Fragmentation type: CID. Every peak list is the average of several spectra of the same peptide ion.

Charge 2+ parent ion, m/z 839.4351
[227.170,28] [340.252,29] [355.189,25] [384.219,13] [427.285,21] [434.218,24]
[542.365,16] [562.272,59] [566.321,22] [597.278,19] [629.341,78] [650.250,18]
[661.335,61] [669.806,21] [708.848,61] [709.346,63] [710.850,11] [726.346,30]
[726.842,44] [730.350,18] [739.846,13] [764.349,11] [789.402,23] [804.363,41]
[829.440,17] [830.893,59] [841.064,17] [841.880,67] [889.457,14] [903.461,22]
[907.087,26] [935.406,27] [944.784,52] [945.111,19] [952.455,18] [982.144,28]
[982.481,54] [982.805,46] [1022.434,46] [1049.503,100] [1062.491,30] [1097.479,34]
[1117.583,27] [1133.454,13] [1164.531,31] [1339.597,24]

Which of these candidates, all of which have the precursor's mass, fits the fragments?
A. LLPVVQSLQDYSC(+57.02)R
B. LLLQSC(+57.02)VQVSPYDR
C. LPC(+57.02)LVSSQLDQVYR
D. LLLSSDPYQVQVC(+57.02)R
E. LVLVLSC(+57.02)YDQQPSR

(D)
Match counts for b and y ions: 2 for A, 5 for B, 0 for C, 14 for D and 1 for E.

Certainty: confident, 99%
Fragment ions: y8 at 1049.503; b6 at 629.341; y5 at 661.335; precursor-NH3++ at 830.893; y4 at 562.272; y12++ iso1 at 726.842; y9 at 1164.531; y12++ at 726.346; b3 at 340.252; b2 at 227.170; y7-NH3 at 935.406; y3 at 434.218; y6 at 789.402; b4 at 427.285; y11++ at 669.806; y7 at 952.455; b8 at 889.457